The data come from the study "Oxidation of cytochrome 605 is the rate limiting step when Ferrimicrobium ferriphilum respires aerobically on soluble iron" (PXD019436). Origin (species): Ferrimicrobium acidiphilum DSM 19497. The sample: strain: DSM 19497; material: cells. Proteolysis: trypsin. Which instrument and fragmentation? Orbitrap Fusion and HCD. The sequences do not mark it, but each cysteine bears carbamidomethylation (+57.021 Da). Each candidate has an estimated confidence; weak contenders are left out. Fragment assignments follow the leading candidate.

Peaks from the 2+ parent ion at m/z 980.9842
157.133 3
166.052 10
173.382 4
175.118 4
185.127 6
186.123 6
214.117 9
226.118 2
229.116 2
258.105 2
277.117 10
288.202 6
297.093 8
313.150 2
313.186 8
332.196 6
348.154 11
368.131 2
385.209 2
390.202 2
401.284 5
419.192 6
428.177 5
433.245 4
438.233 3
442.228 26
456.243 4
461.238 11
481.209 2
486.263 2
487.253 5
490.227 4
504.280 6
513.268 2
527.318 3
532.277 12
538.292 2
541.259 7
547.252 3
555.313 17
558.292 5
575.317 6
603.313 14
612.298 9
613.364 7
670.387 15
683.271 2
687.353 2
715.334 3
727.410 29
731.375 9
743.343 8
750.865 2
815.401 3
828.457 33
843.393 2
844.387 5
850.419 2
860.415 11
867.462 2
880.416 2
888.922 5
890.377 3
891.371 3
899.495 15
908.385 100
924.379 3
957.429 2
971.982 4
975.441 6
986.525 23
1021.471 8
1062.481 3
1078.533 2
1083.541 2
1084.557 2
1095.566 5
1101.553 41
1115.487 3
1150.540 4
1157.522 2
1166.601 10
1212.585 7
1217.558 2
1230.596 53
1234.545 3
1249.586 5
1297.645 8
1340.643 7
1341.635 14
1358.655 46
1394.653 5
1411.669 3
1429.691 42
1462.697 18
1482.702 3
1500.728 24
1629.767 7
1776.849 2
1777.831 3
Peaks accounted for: 175.118 y1 +R | 288.202 y2 +L | 401.284 y3 +L | 613.364 y5 +PD | 670.387 y6 +G | 727.410 y7 +G | 828.457 y8 +T | 899.495 y9 +A | 986.525 y10 +S | 1101.553 y11 +D | 1230.596 y12 +E | 1358.655 y13 +Q | 1429.691 y14 +A | 1500.728 y15 +A | 750.865 y15²⁺ | 1629.767 y16 +E | 1776.849 y17 +F | 888.922 y17²⁺ | 185.127 b2 +AL | 332.196 b3 +F | 461.238 b4 +E | 532.277 b5 +A | 603.313 b6 +A | 731.375 b7 +Q | 860.415 b8 +E | 975.441 b9 +D | 1062.481 b10 +S | 1234.545 b12 +AT | 1083.541 y11-H2O | 1212.585 y12-H2O | 1340.643 y13-H2O | 1341.635 y13-NH3 | 1411.669 y14-H2O | 1482.702 y15-H2O | 880.416 y17-NH3²⁺ | 843.393 b8-NH3 | 957.429 b9-H2O | 1115.487 b11-H2O | 157.133 a2 | 433.245 a4 | 504.280 a5 | 575.317 a6 | 971.982 p-H2O²⁺ | 229.116 internal DL | 277.117 internal FE | 313.150 internal TGGP | 348.154 internal FEA | 390.202 internal LFE | 419.192 internal FEAA
Possible peptides:
1. ALFEAAQEDSATGGPDLLR, high, 99%
Modifications: none; Molecular formula: C84H133N23O31; Precursor mass error: +0.0 ppm; Explained intensity: 60%; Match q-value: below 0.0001; Protein match: Proteasome subunit beta (prcB, A0A0D8FX72); Organism: Ferrimicrobium acidiphilum; Precursor neutral mass: 1959.954 Da